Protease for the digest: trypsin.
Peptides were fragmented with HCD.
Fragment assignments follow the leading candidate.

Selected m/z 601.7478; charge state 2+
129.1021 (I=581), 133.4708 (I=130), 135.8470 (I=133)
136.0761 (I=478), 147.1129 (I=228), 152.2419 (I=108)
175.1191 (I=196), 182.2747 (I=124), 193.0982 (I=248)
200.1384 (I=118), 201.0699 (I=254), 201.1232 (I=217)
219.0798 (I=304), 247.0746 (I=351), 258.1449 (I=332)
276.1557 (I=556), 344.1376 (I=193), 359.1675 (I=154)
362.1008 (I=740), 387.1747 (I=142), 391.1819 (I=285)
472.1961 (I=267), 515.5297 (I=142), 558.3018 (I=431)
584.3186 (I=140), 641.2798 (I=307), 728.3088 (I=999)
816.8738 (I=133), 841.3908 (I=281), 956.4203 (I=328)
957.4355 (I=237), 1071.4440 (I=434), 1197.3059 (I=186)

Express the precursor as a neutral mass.
Mass (neutral) 1201.481 Da, computed as (m/z − 1.00728) × 2.

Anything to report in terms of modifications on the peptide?
No, none.

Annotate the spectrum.
147.1129 [y1 +K] | 276.1557 [y2 +E] | 391.1819 [y3 +D] | 641.2798 [y5 +SY] | 728.3088 [y6 +S] | 841.3908 [y7 +I] | 956.4203 [y8 +D] | 1071.4440 [y9 +D] | 247.0746 [b2 +MD] | 362.1008 [b3 +D] | 129.1021 [y1-H2O] | 258.1449 [y2-H2O] | 219.0798 [a2] | 201.1232 [internal-IS] | 136.0761 [imm(Y)]

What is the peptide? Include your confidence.
MDDISSYDEK
Chance of being right: 99%

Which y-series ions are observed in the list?
y1, y2, y3, y5, y6, y7, y8 and y9.